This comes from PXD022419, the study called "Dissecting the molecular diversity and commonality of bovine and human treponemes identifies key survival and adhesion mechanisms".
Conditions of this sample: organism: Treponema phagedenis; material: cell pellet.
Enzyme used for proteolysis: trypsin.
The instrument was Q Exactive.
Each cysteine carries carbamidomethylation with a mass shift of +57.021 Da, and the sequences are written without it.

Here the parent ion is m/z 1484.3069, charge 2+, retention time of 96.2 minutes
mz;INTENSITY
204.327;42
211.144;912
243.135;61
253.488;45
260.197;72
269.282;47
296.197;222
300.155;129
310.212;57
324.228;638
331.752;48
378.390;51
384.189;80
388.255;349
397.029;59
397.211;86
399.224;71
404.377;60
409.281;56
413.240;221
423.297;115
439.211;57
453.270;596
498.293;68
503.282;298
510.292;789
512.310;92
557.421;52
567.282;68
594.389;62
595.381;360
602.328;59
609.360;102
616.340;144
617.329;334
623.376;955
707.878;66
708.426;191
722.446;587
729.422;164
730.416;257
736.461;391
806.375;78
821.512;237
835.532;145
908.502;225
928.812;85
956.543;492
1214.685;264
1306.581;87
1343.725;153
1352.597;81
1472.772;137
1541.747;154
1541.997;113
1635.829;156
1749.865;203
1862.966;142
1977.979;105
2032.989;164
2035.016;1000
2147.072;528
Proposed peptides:
  VVPIIEGIIGDLNYEESAVNLLNNGAIK (highly likely)
Mods: none
Intensity explained: 18%
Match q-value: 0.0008
Measured neutral mass: 2966.599 Da
Explained peaks:
* 260.197 = y2
* 388.255 = y4
* 616.340 = y6
* 729.422 = y7
* 956.543 = y9
* 2147.072 = y20
* 296.197 = b3
* 409.281 = b4
* 708.426 = b7
* 821.512 = b8